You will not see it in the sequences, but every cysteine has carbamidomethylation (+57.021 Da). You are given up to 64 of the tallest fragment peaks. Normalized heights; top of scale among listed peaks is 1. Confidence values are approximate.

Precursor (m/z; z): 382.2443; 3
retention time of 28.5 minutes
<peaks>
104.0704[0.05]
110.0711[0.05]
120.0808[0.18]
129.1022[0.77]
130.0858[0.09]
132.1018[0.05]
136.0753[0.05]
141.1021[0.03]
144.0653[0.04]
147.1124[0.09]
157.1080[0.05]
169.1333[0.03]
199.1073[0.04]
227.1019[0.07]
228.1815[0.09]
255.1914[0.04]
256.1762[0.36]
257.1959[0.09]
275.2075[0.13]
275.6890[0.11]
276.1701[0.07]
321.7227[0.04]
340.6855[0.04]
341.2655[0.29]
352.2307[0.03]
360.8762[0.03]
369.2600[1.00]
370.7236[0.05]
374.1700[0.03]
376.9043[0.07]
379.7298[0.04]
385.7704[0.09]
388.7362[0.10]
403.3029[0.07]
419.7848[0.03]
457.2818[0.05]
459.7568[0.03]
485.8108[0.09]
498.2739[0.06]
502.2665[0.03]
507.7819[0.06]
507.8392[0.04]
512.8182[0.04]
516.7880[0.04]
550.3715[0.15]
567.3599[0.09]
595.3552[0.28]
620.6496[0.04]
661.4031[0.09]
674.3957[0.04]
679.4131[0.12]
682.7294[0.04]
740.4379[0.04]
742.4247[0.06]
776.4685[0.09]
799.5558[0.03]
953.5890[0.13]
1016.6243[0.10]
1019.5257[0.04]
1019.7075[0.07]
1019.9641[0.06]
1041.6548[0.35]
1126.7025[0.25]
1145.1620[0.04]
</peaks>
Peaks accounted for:
y1: 147.1124
y2: 275.2075
y3: 403.3029
y4: 550.3715
y4²⁺: 275.6890
y5: 679.4131
y6: 776.4685
y6²⁺: 388.7362
b2: 256.1762
b3: 369.2600
b5: 595.3552
b6: 742.4247
y1-H2O: 129.1022
y1-NH3: 130.0858
y2-H2O: 257.1959
y5-H2O: 661.4031
y6-H2O²⁺: 379.7298
y8-H2O²⁺: 485.8108
b2-NH3²⁺: 120.0808
b3-NH3: 352.2307
a2: 228.1815
a3: 341.2655
a5: 567.3599
PE-CO internal: 199.1073
PE internal: 227.1019
FK internal: 276.1701
PEF internal: 374.1700
PEFK internal: 502.2665
Interpretation: RVLPEFKKK
Assignment confidence: secure
PTMs: none | Formula: C54H93N15O12 | Monoisotopic mass: 1143.7128 Da | Precursor mass error: -1.5 ppm | Explained intensity: 67% | Bonds covered: 7 of 8 | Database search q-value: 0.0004 | Protein match: Focadhesin (FOCAD, Q5VW36) | Position in protein: 1784-1792 | Organism: Homo sapiens | Precursor neutral mass: 1143.711 Da | Order not fixed by the main ion series: R1-V2

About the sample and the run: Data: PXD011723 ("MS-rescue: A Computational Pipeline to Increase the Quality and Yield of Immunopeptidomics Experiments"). This one is from Homo sapiens. Detergent lysis, W6/32 anti-HLA class I immunoprecipitation, acid elution, reversed-phase prefractionation pooled into two fractions (odd/even), nano-UPLC-MS/MS on Orbitrap Fusion Lumos, unspecific cleavage, label-free. Recorded for this sample: strain: Jurkat; material: cells; health: T-cell acute lymphoblastic leukemia; treatment: lysis with sodium deoxycholate; dose: 0.25% (w/v); extract: HLA class I immunoprecipitation (W6/32); fraction: pooled even fractions. Note that the peptides were measured with no protease digestion. The experiment used Orbitrap Fusion Lumos as its mass spectrometer.